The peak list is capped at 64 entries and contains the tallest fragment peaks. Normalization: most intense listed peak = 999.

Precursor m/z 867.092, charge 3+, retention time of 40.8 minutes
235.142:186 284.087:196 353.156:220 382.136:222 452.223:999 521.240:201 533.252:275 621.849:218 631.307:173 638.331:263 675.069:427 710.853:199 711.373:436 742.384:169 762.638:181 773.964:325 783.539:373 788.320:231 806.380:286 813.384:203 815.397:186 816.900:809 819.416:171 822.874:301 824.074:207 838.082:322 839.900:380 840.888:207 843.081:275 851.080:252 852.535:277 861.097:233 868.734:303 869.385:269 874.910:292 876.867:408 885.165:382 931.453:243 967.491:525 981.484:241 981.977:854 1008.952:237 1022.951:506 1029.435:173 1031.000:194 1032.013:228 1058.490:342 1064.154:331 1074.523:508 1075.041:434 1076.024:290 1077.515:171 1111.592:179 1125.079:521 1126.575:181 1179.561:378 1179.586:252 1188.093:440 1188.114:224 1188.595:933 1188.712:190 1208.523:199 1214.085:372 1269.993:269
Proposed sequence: SHQVSVTLDPDTAHHELILSEDR
Posterior probability: 0.90
Modified residues: none
Molecular formula: C110H175N33O40
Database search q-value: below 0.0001
Measured neutral mass: 2598.254 Da
Order not fixed by the main ion series: T7-D9, P10-D11, T12-H14, E16-R23
Fragment annotation:
- b4, 452.223
- y21^2 isotope, 1188.595
- b18-H2O^2, 981.977
- y14^2, 816.900
- b9, 967.491
- y19^2, 1074.523
- y21^2, 1188.093
- b11, 1179.561
- y22^3, 838.082
- b16-NH3^2, 869.385
- b6, 638.331
- y21-NH3^2, 1179.586
- y17^2, 981.484
- prec-H2O^3, 861.097
- b3, 353.156
- b15^2, 813.384
- b5-H2O, 521.240
- y12^2, 710.853
- y18^2, 1031.000
- y9, 1111.592

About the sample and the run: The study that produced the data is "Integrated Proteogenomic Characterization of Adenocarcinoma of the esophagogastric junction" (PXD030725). Taxonomy: Homo sapiens. The sample: material: esophagogastric junction tissue. Protein digestion was performed with trypsin. Which instrument? autoflex.